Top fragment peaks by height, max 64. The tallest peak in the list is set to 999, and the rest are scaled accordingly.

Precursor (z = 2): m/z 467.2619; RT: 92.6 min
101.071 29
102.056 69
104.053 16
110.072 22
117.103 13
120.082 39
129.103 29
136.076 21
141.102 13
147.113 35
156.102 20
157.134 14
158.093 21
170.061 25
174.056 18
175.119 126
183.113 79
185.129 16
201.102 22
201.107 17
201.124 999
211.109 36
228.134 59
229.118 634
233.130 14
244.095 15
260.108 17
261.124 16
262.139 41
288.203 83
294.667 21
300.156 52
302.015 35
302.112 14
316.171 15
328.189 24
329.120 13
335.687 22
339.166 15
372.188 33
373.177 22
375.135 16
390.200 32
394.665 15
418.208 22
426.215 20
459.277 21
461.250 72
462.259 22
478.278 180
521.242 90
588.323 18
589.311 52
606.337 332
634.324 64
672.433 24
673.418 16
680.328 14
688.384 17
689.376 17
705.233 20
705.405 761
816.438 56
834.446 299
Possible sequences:
  VEVQW(kyn)LR | 0.90
Formula: C42H68N12O12 | Theoretical neutral mass: 932.5080 Da | Bond coverage: 6 of 6 | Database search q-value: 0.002 | Protein match: Titin (TTN, Q8WZ42) | Protein's organism: Homo sapiens | Order not shown by the fragments: none
Ion assignments: 101.071 imm(Q), 102.056 imm(E), 158.093 y1-NH3+, 175.119 y1+, 201.124 a2+, 211.109 b2-H2O+, 228.134 int VQ, 229.118 b2+, 288.203 y2+, 328.189 b3+, 418.208 int VQW(kyn), 461.250 y3-NH3+, 478.278 y3+, 588.323 y4-H2O+, 589.311 y4-NH3+, 606.337 y4+, 688.384 y5-NH3+, 705.405 y5+, 816.438 y6-H2O+, 834.446 y6+

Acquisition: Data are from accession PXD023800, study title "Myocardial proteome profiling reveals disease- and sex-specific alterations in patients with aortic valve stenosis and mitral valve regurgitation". Organism(s): Homo sapiens. Sample conditions: run type: pooled QC; method: Q Exactive HF-X, label-free data-dependent acquisition, unfractionated. Digestion enzyme: trypsin. Fragmentation by HCD.